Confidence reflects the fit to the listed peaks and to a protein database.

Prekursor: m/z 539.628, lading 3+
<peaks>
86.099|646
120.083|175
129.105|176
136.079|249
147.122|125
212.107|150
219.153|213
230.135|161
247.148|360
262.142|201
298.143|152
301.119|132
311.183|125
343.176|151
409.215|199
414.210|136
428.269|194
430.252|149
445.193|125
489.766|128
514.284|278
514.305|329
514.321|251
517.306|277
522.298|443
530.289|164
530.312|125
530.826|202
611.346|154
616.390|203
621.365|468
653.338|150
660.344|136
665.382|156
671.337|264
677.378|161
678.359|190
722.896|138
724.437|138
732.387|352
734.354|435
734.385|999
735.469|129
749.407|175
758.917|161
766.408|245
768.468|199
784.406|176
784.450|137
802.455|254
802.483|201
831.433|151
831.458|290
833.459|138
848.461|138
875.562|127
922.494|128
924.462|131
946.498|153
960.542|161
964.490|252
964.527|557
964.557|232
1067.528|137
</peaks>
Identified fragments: y(5) at 514.305; y(6) +Y at 677.378; y(7) +G at 734.385; y(8) +V at 833.459; b(3) +DGQ at 301.119; b(7) at 671.337; b(8) +L at 784.406; y(6)-NH3 at 660.344; b(7)-H2O at 653.338; b(8)-H2O at 766.408; b(10)-H2O at 922.494; imm. L/I at 86.099; imm. Y at 136.079
Call: DGQLTVGLVGYPNVGK [fairly high, 90%]
Share of listed intensity explained: 26%; Cleavages seen: 6 of 15; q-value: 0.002; Protein match: Large subunit GTPase 1 homolog (LSG1, Q9H089); Position in protein: 384-399; Taxon: Homo sapiens; Neutral mass: 1615.862 Da

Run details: The sample material stems from Homo sapiens. Experimental condition: strain: 585A1 induced pluripotent stem cell line; material: cells. Peptides were generated by digestion with trypsin. Spectra were acquired on TripleTOF 5600.